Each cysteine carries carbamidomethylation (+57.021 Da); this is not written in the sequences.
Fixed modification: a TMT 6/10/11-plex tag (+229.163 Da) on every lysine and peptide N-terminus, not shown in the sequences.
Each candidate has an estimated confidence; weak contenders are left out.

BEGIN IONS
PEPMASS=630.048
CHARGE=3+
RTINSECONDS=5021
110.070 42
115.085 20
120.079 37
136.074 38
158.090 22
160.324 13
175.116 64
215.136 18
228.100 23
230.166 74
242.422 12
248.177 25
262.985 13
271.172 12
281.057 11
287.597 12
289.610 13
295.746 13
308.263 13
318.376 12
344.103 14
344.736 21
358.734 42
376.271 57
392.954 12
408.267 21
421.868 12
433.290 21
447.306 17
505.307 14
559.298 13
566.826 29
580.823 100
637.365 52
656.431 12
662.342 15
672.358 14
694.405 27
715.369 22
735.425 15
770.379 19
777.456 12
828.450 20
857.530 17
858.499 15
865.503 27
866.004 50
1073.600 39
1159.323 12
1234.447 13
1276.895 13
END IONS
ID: KEVSEEILTILR [0.99]
Modifications: only the fixed ones | Molecular formula: C79[13C]8H152N18[15N]2O25 | Explained intensity: 36% | Bond coverage: 6 of 11 | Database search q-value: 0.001 | Measured neutral mass: 1887.122 Da | Stretches of unproven order: K1-E2, S4-E5, L8-L11
Assignments:
158.090	y1-NH3
175.116	y1
230.166	whole tag
271.172	y2-NH3
358.734	b2++
408.267	b3++
580.823	b6++
637.365	b7++
735.425	b9-H2O++
857.530	y7
1073.600	y9

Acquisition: Sample from Mus musculus. Sample details: run type: fraction series; material: striatum; mixed conditions: vehicle + L-dopa and sitagliptin + L-dopa; fraction: fraction 11. Proteolysis was carried out with trypsin. Instrument: Orbitrap Exploris 240 (fragmentation by HCD).